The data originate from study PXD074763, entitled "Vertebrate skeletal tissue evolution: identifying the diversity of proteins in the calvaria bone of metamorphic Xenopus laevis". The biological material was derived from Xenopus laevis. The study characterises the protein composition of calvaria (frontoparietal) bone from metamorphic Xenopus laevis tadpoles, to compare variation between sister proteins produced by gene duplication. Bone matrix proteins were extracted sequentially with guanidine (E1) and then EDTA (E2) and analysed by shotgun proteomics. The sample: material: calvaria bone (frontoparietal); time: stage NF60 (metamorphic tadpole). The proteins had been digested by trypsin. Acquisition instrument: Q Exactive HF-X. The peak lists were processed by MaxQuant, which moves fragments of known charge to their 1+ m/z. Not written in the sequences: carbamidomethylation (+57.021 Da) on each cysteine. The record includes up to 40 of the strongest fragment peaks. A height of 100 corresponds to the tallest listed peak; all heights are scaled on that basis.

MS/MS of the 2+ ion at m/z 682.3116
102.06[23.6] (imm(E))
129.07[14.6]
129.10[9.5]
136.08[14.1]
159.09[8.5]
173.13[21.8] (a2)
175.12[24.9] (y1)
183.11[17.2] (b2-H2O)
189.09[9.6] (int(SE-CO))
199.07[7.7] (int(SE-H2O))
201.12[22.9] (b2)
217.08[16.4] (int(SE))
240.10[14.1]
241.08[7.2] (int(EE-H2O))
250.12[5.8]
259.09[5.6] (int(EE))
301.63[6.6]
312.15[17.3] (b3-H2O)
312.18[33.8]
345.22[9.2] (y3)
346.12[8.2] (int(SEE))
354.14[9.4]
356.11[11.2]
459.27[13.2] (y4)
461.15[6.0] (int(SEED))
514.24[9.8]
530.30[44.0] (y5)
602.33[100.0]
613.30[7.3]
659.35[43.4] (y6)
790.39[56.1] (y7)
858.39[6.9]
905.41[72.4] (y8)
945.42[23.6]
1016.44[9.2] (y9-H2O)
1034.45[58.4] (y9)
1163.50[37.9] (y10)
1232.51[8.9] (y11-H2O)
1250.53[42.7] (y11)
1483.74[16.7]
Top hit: LSEEDMEANGIR
Confidence: 0.99
Next best: -
Elemental formula: C54H90N16O23S; Explained intensity: 67%; Backbone bonds with an ion: 10 of 11; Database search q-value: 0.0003; Protein's organism: Xenopus laevis; Neutral mass: 1362.609 Da; Residues the ladder does not order: G10-I11